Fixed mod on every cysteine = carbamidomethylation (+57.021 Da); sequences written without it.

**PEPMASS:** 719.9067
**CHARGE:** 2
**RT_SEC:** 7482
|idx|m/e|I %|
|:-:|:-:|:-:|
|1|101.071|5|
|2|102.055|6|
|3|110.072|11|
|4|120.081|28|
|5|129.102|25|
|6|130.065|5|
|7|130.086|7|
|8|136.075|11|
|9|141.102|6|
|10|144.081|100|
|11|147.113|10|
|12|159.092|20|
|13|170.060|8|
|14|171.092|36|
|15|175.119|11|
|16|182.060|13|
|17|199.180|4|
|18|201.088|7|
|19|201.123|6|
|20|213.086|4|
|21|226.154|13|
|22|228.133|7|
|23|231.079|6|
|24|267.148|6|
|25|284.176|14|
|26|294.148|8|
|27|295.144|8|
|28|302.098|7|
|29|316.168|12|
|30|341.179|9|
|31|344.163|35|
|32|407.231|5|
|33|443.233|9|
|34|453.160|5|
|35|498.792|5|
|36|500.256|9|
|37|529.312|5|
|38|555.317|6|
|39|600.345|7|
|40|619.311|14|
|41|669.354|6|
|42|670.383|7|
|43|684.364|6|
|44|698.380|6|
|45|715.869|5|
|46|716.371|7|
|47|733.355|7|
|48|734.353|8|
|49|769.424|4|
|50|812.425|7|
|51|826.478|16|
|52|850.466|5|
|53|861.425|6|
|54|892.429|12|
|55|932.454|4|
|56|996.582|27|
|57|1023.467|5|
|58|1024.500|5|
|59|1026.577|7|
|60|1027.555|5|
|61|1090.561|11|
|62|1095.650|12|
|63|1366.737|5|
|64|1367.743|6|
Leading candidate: [+27.9949]-MALVGLGVSHSVLK, 0.85
Molecular formula: C64H111N17O18S
Precursor mass error: -1.8 ppm
Intensity explained: 29%
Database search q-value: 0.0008
Protein: Cytochrome b-c1 complex subunit 2, mitochondrial (Uqcrc2, Q9DB77)
Location: 218-231
Taxon: Mus musculus
Measured neutral mass: 1437.799 Da
Order not shown by the fragments: M1-A2, G7-V8, S9-L13
Peak identities: 147.11: y1 | 670.38: y6 | 826.48: y8 | 996.58: y10 | 498.79: y10^2+ | 1095.65: y11 | 231.08: b2 | 344.16: b3 | 443.23: b4 | 500.26: b5 | 769.42: b8 | 129.10: y1-H2O | 130.09: y1-NH3 | 316.17: a3 | 228.13: GLG internal | 110.07: imm H

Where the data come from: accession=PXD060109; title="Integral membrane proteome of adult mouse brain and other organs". Organism: Mus musculus. Conditions of this sample: genotype: wild type; material: forebrain; extract: integral membrane fraction (carbonate-extracted); time: adult. Digestion enzyme: trypsin.